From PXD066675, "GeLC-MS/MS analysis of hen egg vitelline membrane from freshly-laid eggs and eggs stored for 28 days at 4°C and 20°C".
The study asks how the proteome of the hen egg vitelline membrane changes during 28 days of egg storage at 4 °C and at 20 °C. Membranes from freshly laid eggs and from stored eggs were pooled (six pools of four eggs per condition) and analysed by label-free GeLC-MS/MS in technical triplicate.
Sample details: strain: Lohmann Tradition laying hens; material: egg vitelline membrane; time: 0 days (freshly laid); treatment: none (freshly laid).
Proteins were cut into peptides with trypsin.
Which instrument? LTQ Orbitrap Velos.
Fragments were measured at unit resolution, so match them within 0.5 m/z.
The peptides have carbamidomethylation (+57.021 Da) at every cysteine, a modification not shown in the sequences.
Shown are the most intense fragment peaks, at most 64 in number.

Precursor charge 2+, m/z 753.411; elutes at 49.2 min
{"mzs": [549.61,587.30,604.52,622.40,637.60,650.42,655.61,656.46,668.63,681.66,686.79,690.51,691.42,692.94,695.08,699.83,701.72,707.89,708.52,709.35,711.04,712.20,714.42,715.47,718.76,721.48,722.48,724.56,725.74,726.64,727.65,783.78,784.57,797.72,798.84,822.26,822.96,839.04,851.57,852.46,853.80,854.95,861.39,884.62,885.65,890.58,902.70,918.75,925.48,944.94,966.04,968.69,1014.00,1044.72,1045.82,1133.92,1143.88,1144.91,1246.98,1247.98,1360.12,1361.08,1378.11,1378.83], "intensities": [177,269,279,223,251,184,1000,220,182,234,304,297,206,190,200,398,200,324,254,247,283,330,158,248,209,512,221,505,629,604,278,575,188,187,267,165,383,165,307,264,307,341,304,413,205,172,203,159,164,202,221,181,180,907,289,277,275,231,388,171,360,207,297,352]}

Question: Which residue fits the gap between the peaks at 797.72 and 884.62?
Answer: The gap comes to 86.90. The residue that fits is serine (S), residue mass 87.03.

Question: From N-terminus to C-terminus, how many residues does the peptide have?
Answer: It contains 15 residues.

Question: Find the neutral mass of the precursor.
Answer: Multiplying (m/z − 1.00728) by 2 gives a neutral mass of 1504.807 Da.

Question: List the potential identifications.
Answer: KSFVCSAAPGGALLK - almost certain

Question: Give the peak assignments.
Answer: 655.61 y7 | 1044.72 y11 | 726.64 y8 | 884.62 y10 | 851.57 b8 | 1045.82 y11 13C | 604.52 b5-H2O | 727.65 y8 13C | 1143.88 y12 | 1144.91 y12 13C | 622.40 b5 | 656.46 y7 13C | 885.65 y10 13C | 797.72 y9

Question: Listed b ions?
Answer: b5 and b8.

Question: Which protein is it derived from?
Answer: Ig-like domain-containing protein (A0A8V0XLK0), residues 212 to 226; number of other genes with the same peptide: 1.

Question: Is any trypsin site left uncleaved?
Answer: 1 missed: after K1.

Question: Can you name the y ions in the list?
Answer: y7, y8, y9, y10, y11 and y12.